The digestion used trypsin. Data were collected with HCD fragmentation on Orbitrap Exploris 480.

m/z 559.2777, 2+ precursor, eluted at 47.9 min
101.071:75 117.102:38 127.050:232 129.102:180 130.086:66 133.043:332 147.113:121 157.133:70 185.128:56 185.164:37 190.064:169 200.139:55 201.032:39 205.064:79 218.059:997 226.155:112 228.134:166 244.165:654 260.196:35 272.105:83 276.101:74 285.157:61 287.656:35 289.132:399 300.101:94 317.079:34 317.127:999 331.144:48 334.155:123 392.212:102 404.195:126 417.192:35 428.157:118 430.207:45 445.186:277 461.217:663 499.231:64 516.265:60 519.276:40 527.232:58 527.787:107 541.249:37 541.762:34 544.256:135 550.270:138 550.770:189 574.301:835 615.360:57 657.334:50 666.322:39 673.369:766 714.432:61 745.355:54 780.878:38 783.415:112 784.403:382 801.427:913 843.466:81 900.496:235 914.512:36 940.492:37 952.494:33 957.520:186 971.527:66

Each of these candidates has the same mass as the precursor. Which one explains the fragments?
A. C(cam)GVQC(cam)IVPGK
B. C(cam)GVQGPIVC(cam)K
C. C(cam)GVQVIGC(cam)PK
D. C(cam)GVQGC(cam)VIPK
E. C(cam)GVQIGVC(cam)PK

Best fit: C

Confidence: 99%
Identified fragments: 147.11 y1 +K | 244.17 y2 +P | 404.20 y3 +C(cam) | 461.22 y4 +G | 574.30 y5 +I | 287.66 y5 2+ | 673.37 y6 +V | 801.43 y7 +Q | 900.50 y8 +V | 957.52 y9 +G | 218.06 b2 +C(cam)G | 317.13 b3 +V | 445.19 b4 +Q | 544.26 b5 +V | 657.33 b6 +I | 129.10 y1-H2O | 130.09 y1-NH3 | 226.16 y2-H2O | 784.40 y7-NH3 | 940.49 y9-NH3 | 428.16 b4-NH3 | 527.23 b5-NH3 | 133.04 a1 | 190.06 a2 | 289.13 a3 | 417.19 a4 | 550.27 p-H2O 2+ | 200.14 internal VQ-CO | 228.13 internal VQ | 285.16 internal GVQ | 331.14 internal IGC(cam) | 101.07 imm(Q)
Probably mixed in: M(ox)GAEVFHALK (2+), giving 205.06 b2 | 260.20 y2 | 276.10 b3 | 615.36 y5 | 714.43 y6 | 843.47 y7 | 914.51 y8 | 971.53 y9